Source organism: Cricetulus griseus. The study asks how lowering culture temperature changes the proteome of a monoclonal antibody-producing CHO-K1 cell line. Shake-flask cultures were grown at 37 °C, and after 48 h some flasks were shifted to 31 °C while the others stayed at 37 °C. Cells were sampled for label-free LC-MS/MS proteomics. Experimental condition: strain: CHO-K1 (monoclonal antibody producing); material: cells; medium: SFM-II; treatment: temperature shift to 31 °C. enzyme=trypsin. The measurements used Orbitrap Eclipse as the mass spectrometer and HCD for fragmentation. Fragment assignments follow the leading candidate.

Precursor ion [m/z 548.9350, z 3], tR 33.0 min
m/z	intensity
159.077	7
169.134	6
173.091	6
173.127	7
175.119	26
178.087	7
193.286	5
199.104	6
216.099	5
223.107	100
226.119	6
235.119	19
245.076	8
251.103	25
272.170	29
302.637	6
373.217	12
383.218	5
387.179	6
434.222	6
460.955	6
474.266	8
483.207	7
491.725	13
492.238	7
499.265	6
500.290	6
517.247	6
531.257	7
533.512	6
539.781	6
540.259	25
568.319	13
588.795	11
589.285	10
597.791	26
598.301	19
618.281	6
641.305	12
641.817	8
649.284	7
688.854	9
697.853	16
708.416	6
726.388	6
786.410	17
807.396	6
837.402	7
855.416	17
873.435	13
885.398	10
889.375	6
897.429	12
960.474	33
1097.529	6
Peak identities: 175.119 y1 +R | 373.217 y3 +PT | 474.266 y4 +T | 786.410 y7 +PSQ | 873.435 y8 +S | 960.474 y9 +S | 1097.529 y10 +H | 597.791 y11²⁺ +P | 641.305 y12²⁺ +S | 697.853 y13²⁺ +I | 251.103 b2 +SY | 855.416 y8-H2O | 540.259 y10-H2O²⁺ | 588.795 y11-H2O²⁺ | 589.285 y11-NH3²⁺ | 688.854 y13-H2O²⁺ | 223.107 a2 | 216.099 internal-SQ | 235.119 internal-PH
Putative peptide: SYISPHSSPSQTPTR
How sure: firm, 99%
Lower-ranked matches: none in contention
Mods: none
Chemical formula: C70H109N21O25
Theoretical neutral mass: 1643.7903 Da
Precursor error: -4.4 ppm
Matched intensity: 58%
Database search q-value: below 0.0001
Organism: Cricetulus griseus
Measured neutral mass: 1643.783 Da